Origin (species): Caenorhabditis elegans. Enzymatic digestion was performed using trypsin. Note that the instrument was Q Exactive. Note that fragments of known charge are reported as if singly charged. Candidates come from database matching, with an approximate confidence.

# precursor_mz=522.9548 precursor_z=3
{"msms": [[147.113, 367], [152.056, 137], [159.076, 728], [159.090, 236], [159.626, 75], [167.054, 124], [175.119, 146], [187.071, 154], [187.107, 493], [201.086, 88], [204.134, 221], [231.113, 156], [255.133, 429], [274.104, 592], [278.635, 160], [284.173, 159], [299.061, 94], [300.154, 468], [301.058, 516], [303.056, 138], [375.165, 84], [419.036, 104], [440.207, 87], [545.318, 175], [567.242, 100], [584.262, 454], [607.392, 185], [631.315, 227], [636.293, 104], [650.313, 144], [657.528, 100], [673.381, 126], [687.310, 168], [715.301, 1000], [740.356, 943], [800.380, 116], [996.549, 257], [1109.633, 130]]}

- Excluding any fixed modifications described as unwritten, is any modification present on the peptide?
  The answer is no.

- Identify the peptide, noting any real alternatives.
  SADALLSSNTPILHK
Est. probability: 0.99
Competing matches: -

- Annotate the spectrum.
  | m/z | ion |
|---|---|
| 159.076 | b2 |
| 274.104 | b3 |
| 300.154 | int. DAL |
| 147.113 | y1 |
| 996.549 | y9 |
| 607.392 | y5 |
| 284.173 | y2 |
| 1109.633 | y10 |

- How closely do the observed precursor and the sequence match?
  Calculation gives m/z 522.9544, hence an error of +0.8 ppm.

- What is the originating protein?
  Exportin-2 (xpo-2, Q965V4), residues 493 to 507.